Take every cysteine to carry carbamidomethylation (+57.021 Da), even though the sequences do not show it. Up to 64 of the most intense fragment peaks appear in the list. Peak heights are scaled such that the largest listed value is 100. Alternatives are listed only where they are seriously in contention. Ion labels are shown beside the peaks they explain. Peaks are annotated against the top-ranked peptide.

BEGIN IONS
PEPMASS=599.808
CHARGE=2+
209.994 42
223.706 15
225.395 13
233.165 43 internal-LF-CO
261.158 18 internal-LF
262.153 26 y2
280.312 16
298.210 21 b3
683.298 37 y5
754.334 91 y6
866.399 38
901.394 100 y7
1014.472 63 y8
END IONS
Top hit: AILFAYEESR (confidence 0.99)
Share of listed intensity explained: 76% | Order taken from the database: A1-I2, Y6-E8, S9-R10

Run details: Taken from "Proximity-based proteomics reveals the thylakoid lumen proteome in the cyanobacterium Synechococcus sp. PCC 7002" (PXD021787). Species in the dataset: Synechococcus sp. and Picosynechococcus sp. PCC 7002. Sample conditions: strain: PCC 7002; material: cells; medium: A+ medium, 37 °C, continuous light; treatment: biotin-phenol 2.5 mM 30 min then H2O2 10 mM 1 min (APEX2 labelling); extract: streptavidin enrichment of biotinylated proteins, on-bead trypsin digest. The peptides come from proteins digested with trypsin. Source instrument: Q Exactive HF-X. The peak lists were processed by MaxQuant, which moves fragments of known charge to their 1+ m/z.